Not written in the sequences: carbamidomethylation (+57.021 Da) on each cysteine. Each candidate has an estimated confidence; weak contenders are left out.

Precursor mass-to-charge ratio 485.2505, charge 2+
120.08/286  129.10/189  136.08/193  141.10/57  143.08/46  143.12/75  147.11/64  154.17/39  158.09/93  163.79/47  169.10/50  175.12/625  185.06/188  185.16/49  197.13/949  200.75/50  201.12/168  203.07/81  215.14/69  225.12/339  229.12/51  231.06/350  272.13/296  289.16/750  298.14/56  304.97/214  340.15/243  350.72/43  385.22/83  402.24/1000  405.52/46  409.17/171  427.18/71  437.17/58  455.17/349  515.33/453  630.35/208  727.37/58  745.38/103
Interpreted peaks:
y(1) +R	175.12
y(2) +N	289.16
y(3) +L	402.24
y(4) +L	515.33
y(5) +D	630.35
y(6) +D	745.38
b(2) +(pyro)-QL	225.12
b(3) +D	340.15
b(4) +D	455.17
y(1)-NH3	158.09
y(2)-NH3	272.13
y(3)-NH3	385.22
y(6)-H2O	727.37
b(4)-H2O	437.17
a(2)	197.13
a(4)	427.18
int. LD-CO	201.12
int. DD-CO	203.07
int. LD	229.12
int. DD	231.06
Best candidate: (pyro)-QLDDLLNR, probability 99%
Modified residues: cyclisation to pyroglutamate on the N-terminus | Formula: C41H68N12O15 | Calculated mass: 968.4927 Da | Precursor error: -6.5 ppm | Backbone bonds with an ion: 6 of 7 | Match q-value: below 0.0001

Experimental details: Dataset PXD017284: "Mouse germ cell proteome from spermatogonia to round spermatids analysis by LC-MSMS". The sample was taken from Mus musculus. Recorded for this sample: material: male germ cells; fraction: fraction 1. Protease: trypsin. Which instrument and fragmentation? Q Exactive HF and HCD.